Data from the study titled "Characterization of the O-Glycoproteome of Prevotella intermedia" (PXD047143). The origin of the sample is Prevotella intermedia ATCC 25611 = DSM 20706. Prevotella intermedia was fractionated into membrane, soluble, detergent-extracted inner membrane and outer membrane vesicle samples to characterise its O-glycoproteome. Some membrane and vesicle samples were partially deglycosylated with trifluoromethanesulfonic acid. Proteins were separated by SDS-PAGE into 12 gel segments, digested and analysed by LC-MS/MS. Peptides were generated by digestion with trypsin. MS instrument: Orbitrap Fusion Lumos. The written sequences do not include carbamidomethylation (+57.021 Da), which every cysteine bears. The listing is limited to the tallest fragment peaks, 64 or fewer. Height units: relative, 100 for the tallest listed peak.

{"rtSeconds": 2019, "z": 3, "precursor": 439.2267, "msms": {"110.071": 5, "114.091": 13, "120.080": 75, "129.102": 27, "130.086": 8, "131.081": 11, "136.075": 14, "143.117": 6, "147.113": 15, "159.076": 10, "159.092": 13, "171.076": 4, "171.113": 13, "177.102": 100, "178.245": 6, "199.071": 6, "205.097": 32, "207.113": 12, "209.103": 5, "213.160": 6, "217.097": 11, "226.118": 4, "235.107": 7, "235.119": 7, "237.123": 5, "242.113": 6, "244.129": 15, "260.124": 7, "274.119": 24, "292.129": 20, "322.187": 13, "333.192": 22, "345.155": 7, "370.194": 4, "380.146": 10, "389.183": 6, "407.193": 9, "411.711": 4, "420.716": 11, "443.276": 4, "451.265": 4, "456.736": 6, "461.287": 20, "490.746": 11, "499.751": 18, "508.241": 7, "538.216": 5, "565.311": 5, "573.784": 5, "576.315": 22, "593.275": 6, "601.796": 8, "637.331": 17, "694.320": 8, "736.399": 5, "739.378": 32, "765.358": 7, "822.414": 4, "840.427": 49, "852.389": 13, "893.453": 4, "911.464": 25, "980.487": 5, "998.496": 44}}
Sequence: IGFSATYDKWK (confidence 0.99)
PTMs: none; Theoretical neutral mass: 1314.6608 Da; Precursor mass error: -1.9 ppm; Share of listed intensity explained: 82%; Bonds covered: 10 of 10; Residues the ladder does not order: none
Peak annotations:
- 177.102: internal GF-CO
- 120.080: imm. F
- 840.427: y6
- 998.496: y8
- 739.378: y5
- 205.097: internal GF
- 129.102: y1-H2O
- 911.464: y7
- 274.119: internal GFS-H2O
- 333.192: y2
- 576.315: y4
- 292.129: internal GFS
- 461.287: y3
- 499.751: y8 2+
- 147.113: y1
- 244.129: internal DK
- 136.075: imm. Y
- 171.113: b2
- 159.092: imm. W
- 207.113: internal FS-CO
- 420.716: y6 2+
- 131.081: internal SA-CO
- 217.097: internal FS-H2O
- 490.746: y8-H2O 2+
- 380.146: internal TYD
- 159.076: internal SA
- 407.193: internal YDK
- 601.796: y10 2+
- 130.086: y1-NH3
- 508.241: internal TYDK
- 260.124: internal SAT
- 235.107: internal FS
- 242.113: internal SAT-H2O
- 143.117: a2
- 593.275: internal YDKW
- 980.487: y8-H2O
- 370.194: y5 2+
- 411.711: y6-H2O 2+
- 822.414: y6-H2O
- 443.276: y3-H2O
- 893.453: y7-H2O